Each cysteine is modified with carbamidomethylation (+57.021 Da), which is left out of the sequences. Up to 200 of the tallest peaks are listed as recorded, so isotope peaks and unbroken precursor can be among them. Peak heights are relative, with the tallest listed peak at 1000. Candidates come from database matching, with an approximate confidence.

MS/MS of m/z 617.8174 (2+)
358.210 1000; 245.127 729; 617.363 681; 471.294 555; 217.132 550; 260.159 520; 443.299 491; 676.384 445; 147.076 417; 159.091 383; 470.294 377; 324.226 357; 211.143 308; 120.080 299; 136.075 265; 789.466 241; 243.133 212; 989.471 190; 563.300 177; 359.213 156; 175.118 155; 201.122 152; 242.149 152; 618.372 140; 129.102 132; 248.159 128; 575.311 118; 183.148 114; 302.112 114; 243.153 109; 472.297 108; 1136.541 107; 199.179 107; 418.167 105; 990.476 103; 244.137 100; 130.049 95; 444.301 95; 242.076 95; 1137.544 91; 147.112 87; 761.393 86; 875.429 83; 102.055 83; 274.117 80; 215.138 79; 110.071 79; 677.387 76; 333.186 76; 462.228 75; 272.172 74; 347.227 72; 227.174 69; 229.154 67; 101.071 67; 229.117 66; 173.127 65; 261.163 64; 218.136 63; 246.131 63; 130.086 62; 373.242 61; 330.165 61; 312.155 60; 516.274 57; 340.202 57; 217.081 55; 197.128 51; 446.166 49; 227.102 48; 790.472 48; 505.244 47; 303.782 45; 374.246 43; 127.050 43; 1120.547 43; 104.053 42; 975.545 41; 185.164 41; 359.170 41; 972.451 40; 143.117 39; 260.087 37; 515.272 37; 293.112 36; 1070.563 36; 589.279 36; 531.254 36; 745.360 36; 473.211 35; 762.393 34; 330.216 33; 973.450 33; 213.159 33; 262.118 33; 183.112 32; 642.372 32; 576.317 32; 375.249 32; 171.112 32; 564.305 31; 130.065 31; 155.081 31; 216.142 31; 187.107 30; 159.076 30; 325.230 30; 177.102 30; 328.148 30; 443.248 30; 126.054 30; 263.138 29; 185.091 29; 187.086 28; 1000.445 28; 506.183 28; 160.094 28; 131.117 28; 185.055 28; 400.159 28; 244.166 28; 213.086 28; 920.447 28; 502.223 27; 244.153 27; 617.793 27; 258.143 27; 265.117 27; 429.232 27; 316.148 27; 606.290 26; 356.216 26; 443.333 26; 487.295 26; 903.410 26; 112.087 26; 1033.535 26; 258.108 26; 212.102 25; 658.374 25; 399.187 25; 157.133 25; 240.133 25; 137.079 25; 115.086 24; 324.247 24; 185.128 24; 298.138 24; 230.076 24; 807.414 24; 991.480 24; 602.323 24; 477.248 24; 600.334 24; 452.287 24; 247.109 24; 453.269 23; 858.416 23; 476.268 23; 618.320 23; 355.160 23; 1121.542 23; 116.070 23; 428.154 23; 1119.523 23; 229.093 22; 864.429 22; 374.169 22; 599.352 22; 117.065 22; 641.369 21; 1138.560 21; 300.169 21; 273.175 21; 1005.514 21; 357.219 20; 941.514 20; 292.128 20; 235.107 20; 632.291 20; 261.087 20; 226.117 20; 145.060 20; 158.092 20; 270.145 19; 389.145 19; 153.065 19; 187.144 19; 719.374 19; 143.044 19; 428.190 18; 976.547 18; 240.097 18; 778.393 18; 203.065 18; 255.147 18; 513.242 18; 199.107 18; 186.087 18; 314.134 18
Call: GSDWIISEVTK (99%)
PTMs: none | Formula: C55H87N13O19 | Precursor error: -3.1 ppm | Share of listed intensity explained: 15% | Backbone bonds with an ion: 9 of 10 | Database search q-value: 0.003 | From protein: NADH dehydrogenase [ubiquinone] flavoprotein 1, mitochondrial (LOC116304682, A0A6P8ITQ9) | Residues: 83-93 | Observed mass: 1233.620 Da
Interpreted peaks:
  676.384 y(6)
  159.091 imm. W
  789.466 y(7)
  563.300 y(5)
  129.102 y(1)-H2O
  248.159 y(2)
  418.167 a(4)
  242.076 b(3)-H2O
  147.112 y(1)
  102.055 imm. E
  677.387 y(6) isotope
  347.227 y(3)
  130.086 y(1)-NH3
  446.166 b(4)
  790.472 y(7) isotope
  127.050 b(2)-H2O
  975.545 y(8)
  260.087 b(3)
  564.305 y(5) isotope
  160.094 imm. W isotope
  658.374 y(6)-H2O
  476.268 y(4)
  428.154 b(4)-H2O
  117.065 a(2)
  145.060 b(2)
  976.547 y(8) isotope

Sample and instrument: Organism of origin: Actinia fragacea. Recorded for this sample: extract: SDT buffer protein extract, trypsin digest. The peptides come from proteins digested with trypsin. The measurements used Q Exactive HF as the mass spectrometer and HCD for fragmentation.